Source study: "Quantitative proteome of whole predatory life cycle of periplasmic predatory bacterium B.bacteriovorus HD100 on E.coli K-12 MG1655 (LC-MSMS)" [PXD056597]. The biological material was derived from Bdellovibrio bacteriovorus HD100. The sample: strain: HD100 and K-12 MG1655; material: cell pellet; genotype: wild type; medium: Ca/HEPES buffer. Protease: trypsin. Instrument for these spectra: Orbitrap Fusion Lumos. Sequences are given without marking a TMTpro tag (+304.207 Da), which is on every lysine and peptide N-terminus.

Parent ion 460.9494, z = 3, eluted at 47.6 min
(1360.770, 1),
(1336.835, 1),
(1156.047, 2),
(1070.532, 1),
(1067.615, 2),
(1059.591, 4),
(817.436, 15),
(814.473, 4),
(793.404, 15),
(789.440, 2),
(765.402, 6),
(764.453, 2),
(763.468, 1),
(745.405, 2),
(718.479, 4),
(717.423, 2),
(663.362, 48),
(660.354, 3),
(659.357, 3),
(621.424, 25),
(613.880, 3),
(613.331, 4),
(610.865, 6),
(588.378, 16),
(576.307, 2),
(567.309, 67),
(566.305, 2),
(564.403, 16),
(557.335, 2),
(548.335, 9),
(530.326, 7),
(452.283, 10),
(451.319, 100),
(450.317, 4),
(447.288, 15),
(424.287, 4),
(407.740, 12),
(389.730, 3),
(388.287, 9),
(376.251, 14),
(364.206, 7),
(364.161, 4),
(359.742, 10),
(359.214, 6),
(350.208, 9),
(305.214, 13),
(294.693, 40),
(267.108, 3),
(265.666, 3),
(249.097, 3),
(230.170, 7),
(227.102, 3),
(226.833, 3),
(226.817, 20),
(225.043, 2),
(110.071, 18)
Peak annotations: y1 (451.319) | y2 (564.403) | y3 (621.424) | y4 (718.479) | y4++ (359.742) | b1 (376.251) | b2 (447.288) | b3 (548.335) | b4 (663.362) | b6 (817.436) | b3-H2O (530.326) | a6 (789.440) | whole tag (305.214)
Top hit: AATDPGLK (0.99)
Mods: only the fixed ones
Elemental formula: C49[13C]14H107N11[15N]4O18
Calculated monoisotopic mass: 1379.8270 Da
Error: -0.4 ppm
Bond coverage: 7 of 7
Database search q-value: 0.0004
Protein's organism: Bdellovibrio bacteriovorus
Measured neutral mass: 1379.826 Da
Residues the ladder does not order: none